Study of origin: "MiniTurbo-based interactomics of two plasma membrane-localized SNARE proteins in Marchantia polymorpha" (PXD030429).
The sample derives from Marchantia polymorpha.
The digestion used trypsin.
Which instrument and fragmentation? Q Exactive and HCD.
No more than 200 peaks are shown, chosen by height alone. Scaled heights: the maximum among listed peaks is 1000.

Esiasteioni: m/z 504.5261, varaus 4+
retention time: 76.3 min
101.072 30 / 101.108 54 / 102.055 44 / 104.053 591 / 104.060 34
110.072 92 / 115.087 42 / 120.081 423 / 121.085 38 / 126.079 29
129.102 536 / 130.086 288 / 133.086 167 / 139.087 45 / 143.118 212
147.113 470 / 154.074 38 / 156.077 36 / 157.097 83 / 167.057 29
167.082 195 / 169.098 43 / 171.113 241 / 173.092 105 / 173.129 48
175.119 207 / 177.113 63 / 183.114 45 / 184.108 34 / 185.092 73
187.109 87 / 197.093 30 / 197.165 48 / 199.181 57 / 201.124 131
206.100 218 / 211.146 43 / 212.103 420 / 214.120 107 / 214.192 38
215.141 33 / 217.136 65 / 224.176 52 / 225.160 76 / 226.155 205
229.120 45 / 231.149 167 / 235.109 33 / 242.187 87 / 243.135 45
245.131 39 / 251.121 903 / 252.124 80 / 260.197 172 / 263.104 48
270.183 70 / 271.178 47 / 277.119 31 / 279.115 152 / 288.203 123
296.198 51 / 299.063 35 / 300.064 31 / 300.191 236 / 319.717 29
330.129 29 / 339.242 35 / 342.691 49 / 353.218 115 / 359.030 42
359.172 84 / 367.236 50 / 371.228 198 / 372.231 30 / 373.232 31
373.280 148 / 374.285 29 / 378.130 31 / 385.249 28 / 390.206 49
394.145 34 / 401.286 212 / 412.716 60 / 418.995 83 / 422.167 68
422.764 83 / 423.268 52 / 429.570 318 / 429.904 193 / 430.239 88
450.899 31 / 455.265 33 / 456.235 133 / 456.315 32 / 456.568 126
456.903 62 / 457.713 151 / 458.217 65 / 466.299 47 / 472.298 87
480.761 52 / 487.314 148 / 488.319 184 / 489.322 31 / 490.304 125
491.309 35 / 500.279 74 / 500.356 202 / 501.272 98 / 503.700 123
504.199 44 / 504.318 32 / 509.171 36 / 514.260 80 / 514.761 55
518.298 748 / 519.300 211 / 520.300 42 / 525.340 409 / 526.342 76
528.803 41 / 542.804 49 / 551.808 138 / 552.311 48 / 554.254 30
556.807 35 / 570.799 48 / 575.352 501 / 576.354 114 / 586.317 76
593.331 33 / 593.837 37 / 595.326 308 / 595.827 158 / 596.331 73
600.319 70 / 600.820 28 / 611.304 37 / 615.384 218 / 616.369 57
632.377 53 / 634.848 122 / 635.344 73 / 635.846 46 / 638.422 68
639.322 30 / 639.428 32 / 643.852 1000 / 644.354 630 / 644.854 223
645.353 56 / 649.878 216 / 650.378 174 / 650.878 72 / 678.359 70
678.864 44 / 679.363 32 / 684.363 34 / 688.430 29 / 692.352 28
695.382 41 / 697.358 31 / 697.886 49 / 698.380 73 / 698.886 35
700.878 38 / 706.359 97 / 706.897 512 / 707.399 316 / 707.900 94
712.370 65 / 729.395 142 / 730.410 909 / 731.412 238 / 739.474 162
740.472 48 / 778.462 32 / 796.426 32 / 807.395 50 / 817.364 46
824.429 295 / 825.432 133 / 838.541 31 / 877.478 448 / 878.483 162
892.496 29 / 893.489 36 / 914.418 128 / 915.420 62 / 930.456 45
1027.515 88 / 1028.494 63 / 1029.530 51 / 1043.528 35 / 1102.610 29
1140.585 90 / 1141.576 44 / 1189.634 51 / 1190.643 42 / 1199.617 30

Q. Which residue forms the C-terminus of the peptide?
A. Lysine (K)

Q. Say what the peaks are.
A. 643.85 -> y11^2 | 518.30 -> b4 | 644.35 -> y11^2+i | 129.10 -> y1-H2O | 147.11 -> y1 | 120.08 -> immonium F | 429.57 -> y11^3 | 595.33 -> y10^2 | 130.09 -> y1-NH3 | 644.85 -> y11^2+2i | 519.30 -> b4+i | 371.23 -> b3 | 429.90 -> y11^3+i | 260.20 -> y2 | 739.47 -> y6-H2O | 595.83 -> y10^2+i | 373.28 -> y3 | 729.40 -> b6 | 551.81 -> y9^2 | 490.30 -> a4 | 634.85 -> y11-H2O^2 | 353.22 -> b3-H2O | 501.27 -> b4-NH3 | 430.24 -> y11^3+2i | 242.19 -> b2 | 359.17 -> internal-FPN | 422.76 -> y7^2 | 586.32 -> y10-H2O^2 | 225.16 -> b2-NH3 | 596.33 -> y10^2+2i | 635.34 -> y11-H2O^2+i | 712.37 -> b6-NH3 | 177.11 -> b3-H2O^2 | 645.35 -> y11^2+3i | 101.11 -> a1 | 224.18 -> b2-H2O | 423.27 -> y7^2+i | 1189.63 -> y10 | 542.80 -> y9-H2O^2 | 552.31 -> y9^2+i | 740.47 -> y6-H2O+i | 635.85 -> y11-H2O^2+2i | 102.06 -> immonium E | 1190.64 -> y10+i | 520.30 -> b4+2i | 121.09 -> immonium F+i | 700.88 -> y12^2 | 214.19 -> a2 | 491.31 -> a4+i | 372.23 -> b3+i | 1102.61 -> y9 | 374.29 -> y3+i | 692.35 -> y12-NH3^2

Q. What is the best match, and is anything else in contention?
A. KIEFPNPSEESRLDILK, firm, 99%
Likely also present: VNIRPDEISSIIR (3+), giving 175.12 -> y1 | 214.12 -> b2 | 288.20 -> y2 | 401.29 -> y3 | 488.32 -> y4 | 575.35 -> y5 | 695.38 -> b6 | 824.43 -> b7